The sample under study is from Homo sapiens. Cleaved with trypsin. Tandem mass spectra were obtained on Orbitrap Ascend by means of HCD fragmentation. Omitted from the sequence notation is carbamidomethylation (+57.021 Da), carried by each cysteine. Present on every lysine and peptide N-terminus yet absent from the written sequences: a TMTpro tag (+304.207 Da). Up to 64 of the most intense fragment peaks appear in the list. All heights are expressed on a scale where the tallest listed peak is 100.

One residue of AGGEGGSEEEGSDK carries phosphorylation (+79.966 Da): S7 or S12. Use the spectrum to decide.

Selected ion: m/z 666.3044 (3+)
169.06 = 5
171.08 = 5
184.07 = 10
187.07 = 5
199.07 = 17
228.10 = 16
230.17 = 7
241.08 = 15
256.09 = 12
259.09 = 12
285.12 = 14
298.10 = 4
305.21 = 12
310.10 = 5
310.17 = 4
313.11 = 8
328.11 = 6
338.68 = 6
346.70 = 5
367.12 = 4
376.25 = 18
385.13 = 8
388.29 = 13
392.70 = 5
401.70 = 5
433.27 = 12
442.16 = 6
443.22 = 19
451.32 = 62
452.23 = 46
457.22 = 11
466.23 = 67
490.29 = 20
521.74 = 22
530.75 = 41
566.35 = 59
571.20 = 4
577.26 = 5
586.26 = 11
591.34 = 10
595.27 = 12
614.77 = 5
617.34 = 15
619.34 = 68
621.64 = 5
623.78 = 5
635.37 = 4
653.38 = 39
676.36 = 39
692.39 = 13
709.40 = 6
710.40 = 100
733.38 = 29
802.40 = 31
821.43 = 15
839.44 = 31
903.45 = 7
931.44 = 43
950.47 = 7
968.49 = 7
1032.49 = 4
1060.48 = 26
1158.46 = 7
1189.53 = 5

S7 accounts for y3 at 653.38, y4 at 710.40 and y5 at 839.44, which S12 cannot do. Answer: S7 (AGGEGGS[+79.9663]EEEGSDK).

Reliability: confident, 99%
Explained peaks: internal GE-H2O 169.06; internal GE 187.07; internal EE-H2O 241.08; internal EE 259.09; intact tag 305.21; y4-H2O(2+) 346.70; b1 376.25; b2 433.27; y1 451.32; b3 490.29; y2 566.35; a4 591.34; b4 619.34; y3-H2O 635.37; y3 653.38; b5 676.36; y4-H2O 692.39; y4 710.40; b6 733.38; b7-H3PO4 802.40; y5-H2O 821.43; y5 839.44; b8-H3PO4 931.44; y6-H2O 950.47; y6 968.49; b9-H3PO4 1060.48; b9 1158.46; b10-H3PO4 1189.53